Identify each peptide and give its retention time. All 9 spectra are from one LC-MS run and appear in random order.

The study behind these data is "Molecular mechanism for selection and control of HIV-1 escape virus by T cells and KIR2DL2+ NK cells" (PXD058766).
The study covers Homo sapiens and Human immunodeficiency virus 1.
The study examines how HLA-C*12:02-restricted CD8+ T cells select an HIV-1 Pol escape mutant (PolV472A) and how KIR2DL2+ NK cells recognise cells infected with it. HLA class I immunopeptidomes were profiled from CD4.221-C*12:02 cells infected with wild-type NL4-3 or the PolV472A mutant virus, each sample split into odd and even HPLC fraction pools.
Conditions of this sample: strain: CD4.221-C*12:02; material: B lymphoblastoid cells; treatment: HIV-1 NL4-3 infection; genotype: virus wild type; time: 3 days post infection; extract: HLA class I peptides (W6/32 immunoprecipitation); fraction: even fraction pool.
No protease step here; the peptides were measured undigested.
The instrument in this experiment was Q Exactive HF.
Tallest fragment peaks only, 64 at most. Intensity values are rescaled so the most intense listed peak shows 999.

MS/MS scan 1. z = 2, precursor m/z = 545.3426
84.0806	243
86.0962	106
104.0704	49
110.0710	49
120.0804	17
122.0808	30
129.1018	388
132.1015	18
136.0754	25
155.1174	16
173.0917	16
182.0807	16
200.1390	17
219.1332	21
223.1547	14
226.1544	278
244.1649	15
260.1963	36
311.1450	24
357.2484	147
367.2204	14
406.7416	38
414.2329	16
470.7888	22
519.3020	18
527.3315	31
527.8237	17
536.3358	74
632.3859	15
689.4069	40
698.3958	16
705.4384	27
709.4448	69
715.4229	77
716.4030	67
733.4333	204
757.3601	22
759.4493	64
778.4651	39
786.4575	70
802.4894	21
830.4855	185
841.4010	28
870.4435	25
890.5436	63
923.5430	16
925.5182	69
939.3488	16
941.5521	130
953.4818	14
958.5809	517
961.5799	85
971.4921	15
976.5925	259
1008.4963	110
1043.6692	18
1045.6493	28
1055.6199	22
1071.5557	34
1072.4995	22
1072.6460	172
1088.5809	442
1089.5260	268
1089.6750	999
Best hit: KAYRLTPKL - 99%
Ions assigned:
84.0806	243	K-17 immonium
86.0962	106	L/I immonium
104.0704	49	?
110.0710	49	?
120.0804	17	?
122.0808	30	?
129.1018	388	?
132.1015	18	y1
136.0754	25	Y immonium
155.1174	16	?
173.0917	16	?
182.0807	16	?
200.1390	17	b2
219.1332	21	?
223.1547	14	?
226.1544	278	?
244.1649	15	?
260.1963	36	y2
311.1450	24	?
357.2484	147	y3
367.2204	14	b6^2+
406.7416	38	b7-18^2+
414.2329	16	?
470.7888	22	b8-18^2+
519.3020	18	b4
527.3315	31	?
527.8237	17	?
536.3358	74	p-18^2+
632.3859	15	b5
689.4069	40	?
698.3958	16	?
705.4384	27	a6
709.4448	69	?
715.4229	77	b6-18
716.4030	67	b6-17
733.4333	204	b6
757.3601	22	?
759.4493	64	?
778.4651	39	?
786.4575	70	?
802.4894	21	a7
830.4855	185	b7
841.4010	28	?
870.4435	25	?
890.5436	63	y7
923.5430	16	?
925.5182	69	?
939.3488	16	?
941.5521	130	b8-17
953.4818	14	?
958.5809	517	b8
961.5799	85	y8
971.4921	15	?
976.5925	259	?
1008.4963	110	?
1043.6692	18	?
1045.6493	28	?
1055.6199	22	?
1071.5557	34	?
1072.4995	22	?
1072.6460	172	?
1088.5809	442	?
1089.5260	268	?
1089.6750	999	p
Retention time: 35.8 min

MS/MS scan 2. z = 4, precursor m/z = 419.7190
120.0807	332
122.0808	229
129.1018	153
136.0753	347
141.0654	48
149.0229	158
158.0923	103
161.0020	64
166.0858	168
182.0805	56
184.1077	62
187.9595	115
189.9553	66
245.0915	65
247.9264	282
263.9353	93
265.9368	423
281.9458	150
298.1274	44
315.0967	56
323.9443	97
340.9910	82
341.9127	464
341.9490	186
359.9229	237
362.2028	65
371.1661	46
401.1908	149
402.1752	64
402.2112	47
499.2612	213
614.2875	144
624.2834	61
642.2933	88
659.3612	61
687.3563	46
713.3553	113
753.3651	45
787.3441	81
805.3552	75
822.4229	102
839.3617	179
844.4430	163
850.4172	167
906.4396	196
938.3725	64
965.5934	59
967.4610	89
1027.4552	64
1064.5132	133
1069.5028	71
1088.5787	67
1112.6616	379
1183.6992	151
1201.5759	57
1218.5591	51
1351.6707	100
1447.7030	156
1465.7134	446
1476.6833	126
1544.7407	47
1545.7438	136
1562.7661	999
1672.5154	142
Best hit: LPNGRVYYVDHNTK - 99%
Ions assigned:
120.0807	332	?
122.0808	229	?
129.1018	153	y1-18
136.0753	347	Y immonium
141.0654	48	?
149.0229	158	?
158.0923	103	?
161.0020	64	?
166.0858	168	?
182.0805	56	?
184.1077	62	?
187.9595	115	?
189.9553	66	?
245.0915	65	?
247.9264	282	?
263.9353	93	?
265.9368	423	?
281.9458	150	?
298.1274	44	?
315.0967	56	?
323.9443	97	?
340.9910	82	?
341.9127	464	?
341.9490	186	?
359.9229	237	?
362.2028	65	y3
371.1661	46	?
401.1908	149	?
402.1752	64	?
402.2112	47	?
499.2612	213	y4
614.2875	144	y5
624.2834	61	?
642.2933	88	?
659.3612	61	?
687.3563	46	int. PNGRVY
713.3553	113	y6
753.3651	45	?
787.3441	81	?
805.3552	75	?
822.4229	102	?
839.3617	179	?
844.4430	163	?
850.4172	167	?
906.4396	196	?
938.3725	64	?
965.5934	59	?
967.4610	89	?
1027.4552	64	?
1064.5132	133	?
1069.5028	71	?
1088.5787	67	?
1112.6616	379	?
1183.6992	151	?
1201.5759	57	?
1218.5591	51	?
1351.6707	100	y11
1447.7030	156	y12-18
1465.7134	446	y12
1476.6833	126	?
1544.7407	47	?
1545.7438	136	y13-17
1562.7661	999	y13
1672.5154	142	?
Retention time: 36.2 min

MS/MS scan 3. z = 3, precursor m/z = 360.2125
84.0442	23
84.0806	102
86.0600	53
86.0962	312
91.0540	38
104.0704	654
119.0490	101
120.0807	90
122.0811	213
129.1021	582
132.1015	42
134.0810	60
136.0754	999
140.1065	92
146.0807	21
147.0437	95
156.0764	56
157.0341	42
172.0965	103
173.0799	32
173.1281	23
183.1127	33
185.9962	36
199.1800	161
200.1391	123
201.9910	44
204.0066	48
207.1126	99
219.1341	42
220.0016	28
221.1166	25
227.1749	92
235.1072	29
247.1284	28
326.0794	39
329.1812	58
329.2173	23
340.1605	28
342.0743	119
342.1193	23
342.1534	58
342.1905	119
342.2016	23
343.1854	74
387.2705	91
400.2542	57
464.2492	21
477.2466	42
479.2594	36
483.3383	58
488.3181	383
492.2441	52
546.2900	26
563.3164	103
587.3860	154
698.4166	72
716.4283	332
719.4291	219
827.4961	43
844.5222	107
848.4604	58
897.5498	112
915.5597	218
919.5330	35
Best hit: YAKEVTRVL - 99%
Ions assigned:
84.0442	23	E-18 immonium
84.0806	102	K-17 immonium
86.0600	53	?
86.0962	312	L/I immonium
91.0540	38	?
104.0704	654	?
119.0490	101	?
120.0807	90	?
122.0811	213	?
129.1021	582	?
132.1015	42	y1
134.0810	60	?
136.0754	999	Y immonium
140.1065	92	?
146.0807	21	?
147.0437	95	?
156.0764	56	?
157.0341	42	?
172.0965	103	?
173.0799	32	?
173.1281	23	?
183.1127	33	?
185.9962	36	?
199.1800	161	?
200.1391	123	int. AK
201.9910	44	?
204.0066	48	?
207.1126	99	a2
219.1341	42	?
220.0016	28	?
221.1166	25	?
227.1749	92	?
235.1072	29	b2
247.1284	28	?
326.0794	39	?
329.1812	58	int. AKE
329.2173	23	?
340.1605	28	?
342.0743	119	?
342.1193	23	?
342.1534	58	?
342.1905	119	?
342.2016	23	?
343.1854	74	?
387.2705	91	y3
400.2542	57	?
464.2492	21	a4
477.2466	42	?
479.2594	36	?
483.3383	58	?
488.3181	383	y4
492.2441	52	b4
546.2900	26	?
563.3164	103	?
587.3860	154	y5
698.4166	72	y6-18
716.4283	332	y6
719.4291	219	?
827.4961	43	y7-17
844.5222	107	y7
848.4604	58	b7
897.5498	112	y8-18
915.5597	218	y8
919.5330	35	?
Retention time: 39.1 min

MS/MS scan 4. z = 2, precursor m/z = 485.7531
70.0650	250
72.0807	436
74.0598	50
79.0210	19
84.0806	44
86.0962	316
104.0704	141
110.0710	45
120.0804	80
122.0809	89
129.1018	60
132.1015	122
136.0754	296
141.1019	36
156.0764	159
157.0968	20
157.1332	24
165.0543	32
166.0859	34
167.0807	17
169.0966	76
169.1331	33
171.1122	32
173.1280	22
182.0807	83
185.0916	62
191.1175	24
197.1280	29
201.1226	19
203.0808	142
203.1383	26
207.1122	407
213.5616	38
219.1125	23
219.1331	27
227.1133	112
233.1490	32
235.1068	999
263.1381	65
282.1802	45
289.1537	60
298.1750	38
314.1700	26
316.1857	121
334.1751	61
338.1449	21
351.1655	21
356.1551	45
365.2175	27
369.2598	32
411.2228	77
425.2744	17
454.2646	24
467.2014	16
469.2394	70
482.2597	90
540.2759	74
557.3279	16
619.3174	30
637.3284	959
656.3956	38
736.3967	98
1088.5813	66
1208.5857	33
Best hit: YAVPALEAH - 99%
Ions assigned:
70.0650	250	P immonium
72.0807	436	V immonium
74.0598	50	?
79.0210	19	?
84.0806	44	?
86.0962	316	L/I immonium
104.0704	141	?
110.0710	45	H immonium
120.0804	80	?
122.0809	89	?
129.1018	60	?
132.1015	122	?
136.0754	296	Y immonium
141.1019	36	int. PA-28
156.0764	159	y1
157.0968	20	?
157.1332	24	?
165.0543	32	?
166.0859	34	?
167.0807	17	?
169.0966	76	int. PA
169.1331	33	int. VP-28
171.1122	32	int. AV
173.1280	22	?
182.0807	83	?
185.0916	62	?
191.1175	24	?
197.1280	29	int. VP
201.1226	19	?
203.0808	142	?
203.1383	26	?
207.1122	407	a2
213.5616	38	?
219.1125	23	?
219.1331	27	?
227.1133	112	y2
233.1490	32	?
235.1068	999	b2
263.1381	65	?
282.1802	45	int. PAL
289.1537	60	?
298.1750	38	?
314.1700	26	int. ALE
316.1857	121	?
334.1751	61	b3
338.1449	21	y3-18
351.1655	21	?
356.1551	45	y3
365.2175	27	?
369.2598	32	?
411.2228	77	int. PALE
425.2744	17	?
454.2646	24	?
467.2014	16	?
469.2394	70	y4
482.2597	90	int. PALEA
540.2759	74	y5
557.3279	16	?
619.3174	30	y6-18
637.3284	959	y6
656.3956	38	?
736.3967	98	y7
1088.5813	66	?
1208.5857	33	?
Retention time: 52.0 min

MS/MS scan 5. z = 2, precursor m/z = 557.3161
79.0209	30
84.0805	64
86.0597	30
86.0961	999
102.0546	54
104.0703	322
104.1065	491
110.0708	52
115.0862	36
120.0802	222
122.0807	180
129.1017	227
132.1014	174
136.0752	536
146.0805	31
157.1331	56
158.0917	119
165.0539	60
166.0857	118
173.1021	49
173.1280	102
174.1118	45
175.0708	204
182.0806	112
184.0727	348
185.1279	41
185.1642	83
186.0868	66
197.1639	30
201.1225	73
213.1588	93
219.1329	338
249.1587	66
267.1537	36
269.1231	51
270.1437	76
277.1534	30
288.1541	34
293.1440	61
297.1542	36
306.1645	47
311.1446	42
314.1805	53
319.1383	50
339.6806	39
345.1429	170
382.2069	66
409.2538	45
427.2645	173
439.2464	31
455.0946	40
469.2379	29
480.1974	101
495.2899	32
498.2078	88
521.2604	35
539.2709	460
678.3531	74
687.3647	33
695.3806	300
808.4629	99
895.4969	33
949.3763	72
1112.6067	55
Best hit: NAKLPGNISSL - 99%
Ions assigned:
79.0209	30	?
84.0805	64	K-17 immonium
86.0597	30	?
86.0961	999	L/I immonium
102.0546	54	?
104.0703	322	?
104.1065	491	?
110.0708	52	?
115.0862	36	?
120.0802	222	?
122.0807	180	?
129.1017	227	?
132.1014	174	y1
136.0752	536	?
146.0805	31	?
157.1331	56	?
158.0917	119	a2
165.0539	60	?
166.0857	118	?
173.1021	49	?
173.1280	102	?
174.1118	45	?
175.0708	204	?
182.0806	112	?
184.0727	348	?
185.1279	41	?
185.1642	83	?
186.0868	66	b2
197.1639	30	?
201.1225	73	y2-18
213.1588	93	?
219.1329	338	y2
249.1587	66	?
267.1537	36	?
269.1231	51	int. PGN
270.1437	76	?
277.1534	30	?
288.1541	34	y3-18
293.1440	61	?
297.1542	36	b3-17
306.1645	47	y3
311.1446	42	?
314.1805	53	b3
319.1383	50	?
339.6806	39	b7-17^2+
345.1429	170	?
382.2069	66	int. LPGN
409.2538	45	b4-18
427.2645	173	b4
439.2464	31	b9-18^2+
455.0946	40	?
469.2379	29	int. PGNIS
480.1974	101	?
495.2899	32	?
498.2078	88	?
521.2604	35	?
539.2709	460	?
678.3531	74	b7-17
687.3647	33	y7
695.3806	300	b7
808.4629	99	b8
895.4969	33	b9
949.3763	72	?
1112.6067	55	?
Retention time: 53.9 min

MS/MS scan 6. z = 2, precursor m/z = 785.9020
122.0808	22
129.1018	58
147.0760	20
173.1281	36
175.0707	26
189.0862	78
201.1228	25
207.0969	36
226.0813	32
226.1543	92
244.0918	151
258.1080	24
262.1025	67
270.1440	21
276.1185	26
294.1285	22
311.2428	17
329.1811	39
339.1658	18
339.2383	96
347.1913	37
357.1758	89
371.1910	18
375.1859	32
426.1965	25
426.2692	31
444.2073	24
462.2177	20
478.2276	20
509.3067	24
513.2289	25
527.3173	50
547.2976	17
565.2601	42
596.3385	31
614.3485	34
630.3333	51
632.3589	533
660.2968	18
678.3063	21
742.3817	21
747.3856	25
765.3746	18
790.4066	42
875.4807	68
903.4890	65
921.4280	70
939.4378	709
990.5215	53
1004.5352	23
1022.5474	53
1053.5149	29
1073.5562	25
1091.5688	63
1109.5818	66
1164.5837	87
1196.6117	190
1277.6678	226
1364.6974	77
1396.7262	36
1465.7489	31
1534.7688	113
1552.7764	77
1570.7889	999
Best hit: SSSISSFKDPKISTS - 99%
Ions assigned:
122.0808	22	?
129.1018	58	?
147.0760	20	a2
173.1281	36	int. SI-28
175.0707	26	b2
189.0862	78	y2-18
201.1228	25	int. SI
207.0969	36	y2
226.0813	32	?
226.1543	92	int. PK
244.0918	151	b3-18
258.1080	24	?
262.1025	67	b3
270.1440	21	?
276.1185	26	y3-18
294.1285	22	y3
311.2428	17	?
329.1811	39	?
339.1658	18	?
339.2383	96	int. PKI
347.1913	37	a4
357.1758	89	b4-18
371.1910	18	?
375.1859	32	b4
426.1965	25	?
426.2692	31	int. PKIS
444.2073	24	b5-18
462.2177	20	b5
478.2276	20	int. SFKD
509.3067	24	?
513.2289	25	?
527.3173	50	int. PKIST
547.2976	17	?
565.2601	42	?
596.3385	31	?
614.3485	34	y6-18
630.3333	51	b12-18^2+
632.3589	533	y6
660.2968	18	?
678.3063	21	b7-18
742.3817	21	y14^2+
747.3856	25	y7
765.3746	18	?
790.4066	42	?
875.4807	68	y8
903.4890	65	?
921.4280	70	b9-18
939.4378	709	b9
990.5215	53	?
1004.5352	23	y9-18
1022.5474	53	y9
1053.5149	29	?
1073.5562	25	?
1091.5688	63	y10-18
1109.5818	66	y10
1164.5837	87	b11
1196.6117	190	y11
1277.6678	226	b12
1364.6974	77	b13
1396.7262	36	y13
1465.7489	31	b14
1534.7688	113	?
1552.7764	77	?
1570.7889	999	p
Retention time: 44.0 min

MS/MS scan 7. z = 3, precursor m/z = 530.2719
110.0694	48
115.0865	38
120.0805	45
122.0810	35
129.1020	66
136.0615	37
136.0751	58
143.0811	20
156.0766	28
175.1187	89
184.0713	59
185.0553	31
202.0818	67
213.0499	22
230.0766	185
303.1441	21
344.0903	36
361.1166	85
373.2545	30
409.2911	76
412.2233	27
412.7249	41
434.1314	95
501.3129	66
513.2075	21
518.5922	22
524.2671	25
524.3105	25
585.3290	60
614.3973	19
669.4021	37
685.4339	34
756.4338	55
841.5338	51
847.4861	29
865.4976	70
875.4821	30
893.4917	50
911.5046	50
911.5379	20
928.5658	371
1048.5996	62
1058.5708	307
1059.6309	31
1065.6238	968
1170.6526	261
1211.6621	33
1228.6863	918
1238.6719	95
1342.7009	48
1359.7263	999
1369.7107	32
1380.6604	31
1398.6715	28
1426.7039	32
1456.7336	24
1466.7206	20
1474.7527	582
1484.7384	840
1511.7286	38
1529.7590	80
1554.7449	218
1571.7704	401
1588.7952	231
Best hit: NDMYHSRALQVVR - 99%
Ions assigned:
110.0694	48	H immonium
115.0865	38	?
120.0805	45	?
122.0810	35	?
129.1020	66	?
136.0615	37	?
136.0751	58	Y immonium
143.0811	20	?
156.0766	28	?
175.1187	89	y1
184.0713	59	?
185.0553	31	?
202.0818	67	a2
213.0499	22	b2-17
230.0766	185	b2
303.1441	21	?
344.0903	36	b3-17
361.1166	85	b3
373.2545	30	y3
409.2911	76	?
412.2233	27	?
412.7249	41	?
434.1314	95	?
501.3129	66	y4
513.2075	21	?
518.5922	22	?
524.2671	25	p-18^3+
524.3105	25	y9-18^2+
585.3290	60	?
614.3973	19	y5
669.4021	37	?
685.4339	34	y6
756.4338	55	?
841.5338	51	y7
847.4861	29	?
865.4976	70	?
875.4821	30	?
893.4917	50	?
911.5046	50	?
911.5379	20	y8-17
928.5658	371	y8
1048.5996	62	y9-17
1058.5708	307	?
1059.6309	31	?
1065.6238	968	y9
1170.6526	261	?
1211.6621	33	y10-17
1228.6863	918	y10
1238.6719	95	?
1342.7009	48	y11-17
1359.7263	999	y11
1369.7107	32	?
1380.6604	31	?
1398.6715	28	?
1426.7039	32	?
1456.7336	24	y12-18
1466.7206	20	?
1474.7527	582	y12
1484.7384	840	?
1511.7286	38	?
1529.7590	80	?
1554.7449	218	?
1571.7704	401	?
1588.7952	231	p
Retention time: 40.4 min

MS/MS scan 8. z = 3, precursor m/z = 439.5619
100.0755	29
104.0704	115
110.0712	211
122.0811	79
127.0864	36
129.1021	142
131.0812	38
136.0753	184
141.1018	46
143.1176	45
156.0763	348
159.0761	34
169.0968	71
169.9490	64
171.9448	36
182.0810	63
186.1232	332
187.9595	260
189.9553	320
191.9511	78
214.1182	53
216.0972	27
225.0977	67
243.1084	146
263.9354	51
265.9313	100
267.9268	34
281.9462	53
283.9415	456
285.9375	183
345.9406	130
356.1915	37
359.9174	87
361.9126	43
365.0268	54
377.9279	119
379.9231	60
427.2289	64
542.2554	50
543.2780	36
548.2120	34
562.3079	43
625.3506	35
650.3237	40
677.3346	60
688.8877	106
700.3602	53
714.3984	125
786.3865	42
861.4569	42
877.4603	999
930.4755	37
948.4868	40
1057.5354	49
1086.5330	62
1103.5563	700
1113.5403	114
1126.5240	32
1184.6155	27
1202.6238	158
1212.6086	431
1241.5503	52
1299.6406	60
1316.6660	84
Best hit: NVYRNKDALSH - 99%
Ions assigned:
100.0755	29	?
104.0704	115	?
110.0712	211	H immonium
122.0811	79	?
127.0864	36	?
129.1021	142	?
131.0812	38	?
136.0753	184	Y immonium
141.1018	46	?
143.1176	45	?
156.0763	348	y1
159.0761	34	?
169.0968	71	?
169.9490	64	?
171.9448	36	?
182.0810	63	?
186.1232	332	a2
187.9595	260	?
189.9553	320	?
191.9511	78	?
214.1182	53	b2
216.0972	27	?
225.0977	67	y2-18
243.1084	146	y2
263.9354	51	?
265.9313	100	?
267.9268	34	?
281.9462	53	?
283.9415	456	?
285.9375	183	?
345.9406	130	?
356.1915	37	y3
359.9174	87	?
361.9126	43	?
365.0268	54	?
377.9279	119	?
379.9231	60	?
427.2289	64	y4
542.2554	50	y5
543.2780	36	y9-18^2+
548.2120	34	?
562.3079	43	int. YRNK
625.3506	35	?
650.3237	40	?
677.3346	60	?
688.8877	106	?
700.3602	53	?
714.3984	125	?
786.3865	42	?
861.4569	42	?
877.4603	999	?
930.4755	37	?
948.4868	40	?
1057.5354	49	b9-17
1086.5330	62	y9-17
1103.5563	700	y9
1113.5403	114	?
1126.5240	32	?
1184.6155	27	y10-18
1202.6238	158	y10
1212.6086	431	?
1241.5503	52	?
1299.6406	60	?
1316.6660	84	p
Retention time: 27.8 min

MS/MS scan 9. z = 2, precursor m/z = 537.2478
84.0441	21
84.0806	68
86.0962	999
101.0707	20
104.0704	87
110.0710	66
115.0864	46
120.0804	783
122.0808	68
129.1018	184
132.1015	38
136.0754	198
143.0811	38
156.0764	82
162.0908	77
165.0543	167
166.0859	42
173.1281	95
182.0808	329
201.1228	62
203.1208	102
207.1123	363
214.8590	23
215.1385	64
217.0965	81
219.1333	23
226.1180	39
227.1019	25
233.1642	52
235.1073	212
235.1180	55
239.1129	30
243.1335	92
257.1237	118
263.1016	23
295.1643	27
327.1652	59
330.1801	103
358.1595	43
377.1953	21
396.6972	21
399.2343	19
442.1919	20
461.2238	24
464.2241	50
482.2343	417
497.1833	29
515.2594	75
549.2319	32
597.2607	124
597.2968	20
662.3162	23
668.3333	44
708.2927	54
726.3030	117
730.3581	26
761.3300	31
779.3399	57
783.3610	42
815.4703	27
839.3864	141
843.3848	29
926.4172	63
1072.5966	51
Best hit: FSLEDPQTH - 99%
Ions assigned:
84.0441	21	E-18 immonium
84.0806	68	?
86.0962	999	L/I immonium
101.0707	20	Q immonium
104.0704	87	?
110.0710	66	H immonium
115.0864	46	?
120.0804	783	F immonium
122.0808	68	?
129.1018	184	?
132.1015	38	?
136.0754	198	?
143.0811	38	?
156.0764	82	y1
162.0908	77	?
165.0543	167	?
166.0859	42	?
173.1281	95	int. SL-28
182.0808	329	?
201.1228	62	int. SL
203.1208	102	?
207.1123	363	a2
214.8590	23	?
215.1385	64	int. LE-28
217.0965	81	b2-18
219.1333	23	?
226.1180	39	int. PQ
227.1019	25	?
233.1642	52	?
235.1073	212	b2
235.1180	55	?
239.1129	30	y2-18
243.1335	92	int. LE
257.1237	118	y2
263.1016	23	?
295.1643	27	?
327.1652	59	int. PQT
330.1801	103	b3-18
358.1595	43	int. LED
377.1953	21	?
396.6972	21	?
399.2343	19	?
442.1919	20	int. DPQT
461.2238	24	?
464.2241	50	y4-18
482.2343	417	y4
497.1833	29	?
515.2594	75	?
549.2319	32	?
597.2607	124	y5
597.2968	20	?
662.3162	23	?
668.3333	44	?
708.2927	54	y6-18
726.3030	117	y6
730.3581	26	?
761.3300	31	?
779.3399	57	?
783.3610	42	?
815.4703	27	?
839.3864	141	y7
843.3848	29	?
926.4172	63	y8
1072.5966	51	?
Retention time: 50.8 min